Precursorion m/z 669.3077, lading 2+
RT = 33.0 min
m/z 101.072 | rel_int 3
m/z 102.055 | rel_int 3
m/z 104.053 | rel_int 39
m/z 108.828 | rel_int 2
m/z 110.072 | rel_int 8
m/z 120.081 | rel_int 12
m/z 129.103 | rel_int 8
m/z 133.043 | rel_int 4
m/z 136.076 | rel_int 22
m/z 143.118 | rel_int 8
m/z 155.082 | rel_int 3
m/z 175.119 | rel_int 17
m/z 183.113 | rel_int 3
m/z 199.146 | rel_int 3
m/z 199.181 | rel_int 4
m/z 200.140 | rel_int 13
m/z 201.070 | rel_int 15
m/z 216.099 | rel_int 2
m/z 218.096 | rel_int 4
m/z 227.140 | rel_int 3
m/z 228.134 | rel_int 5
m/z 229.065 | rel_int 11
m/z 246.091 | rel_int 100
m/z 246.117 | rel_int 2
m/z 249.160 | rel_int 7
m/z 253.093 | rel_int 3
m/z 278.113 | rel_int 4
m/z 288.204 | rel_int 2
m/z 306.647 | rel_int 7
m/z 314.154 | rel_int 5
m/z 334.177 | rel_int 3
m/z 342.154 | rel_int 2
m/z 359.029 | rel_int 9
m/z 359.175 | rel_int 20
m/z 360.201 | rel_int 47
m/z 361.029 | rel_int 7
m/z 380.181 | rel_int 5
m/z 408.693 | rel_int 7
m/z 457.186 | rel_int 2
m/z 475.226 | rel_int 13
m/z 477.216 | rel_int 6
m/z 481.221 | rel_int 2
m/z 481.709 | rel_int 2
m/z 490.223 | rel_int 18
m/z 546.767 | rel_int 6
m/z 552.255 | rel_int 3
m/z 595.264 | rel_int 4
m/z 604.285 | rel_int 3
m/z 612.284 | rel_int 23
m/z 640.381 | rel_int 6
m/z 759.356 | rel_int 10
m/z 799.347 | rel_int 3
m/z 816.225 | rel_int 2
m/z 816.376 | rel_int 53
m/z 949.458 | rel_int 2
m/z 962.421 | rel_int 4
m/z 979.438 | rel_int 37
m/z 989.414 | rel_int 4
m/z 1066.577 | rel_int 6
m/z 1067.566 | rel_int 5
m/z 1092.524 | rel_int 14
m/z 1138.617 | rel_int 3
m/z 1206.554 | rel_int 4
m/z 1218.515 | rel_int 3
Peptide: MNLYGFHDGQR, 99%
Mods: none
Formula: C58H84N18O17S
Calculated monoisotopic mass: 1336.5983 Da
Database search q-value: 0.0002
Observed mass: 1336.601 Da
Order not fixed by the main ion series: M1-N2, G9-Q10
Interpreted peaks:
101.072,imm. Q
104.053,imm. M
110.072,imm. H
120.081,imm. F
136.076,imm. Y
175.119,y1
200.140,internal NL-CO
218.096,a2
228.134,internal NL
229.065,b2-NH3
246.091,b2
253.093,internal HD
306.647,y5^2
334.177,internal LYG
342.154,internal GFH
359.175,b3
360.201,y3
380.181,y6^2
408.693,y7^2
457.186,internal GFHD
475.226,y4
481.221,y8-H2O^2
481.709,y8-NH3^2
490.223,y8^2
546.767,y9^2
595.264,y5-NH3
612.284,y5
759.356,y6
799.347,y7-NH3
816.376,y7
962.421,y8-NH3
979.438,y8
1092.524,y9

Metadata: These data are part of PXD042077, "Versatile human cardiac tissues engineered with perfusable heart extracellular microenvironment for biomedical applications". Sample organism: Sus scrofa domesticus. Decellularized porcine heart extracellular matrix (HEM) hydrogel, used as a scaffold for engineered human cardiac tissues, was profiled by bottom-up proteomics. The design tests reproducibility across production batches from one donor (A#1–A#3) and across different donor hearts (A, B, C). Conditions of this sample: material: decellularized heart extracellular matrix hydrogel. Digested with trypsin. MS/MS on Q Exactive HF, fragmentation by HCD.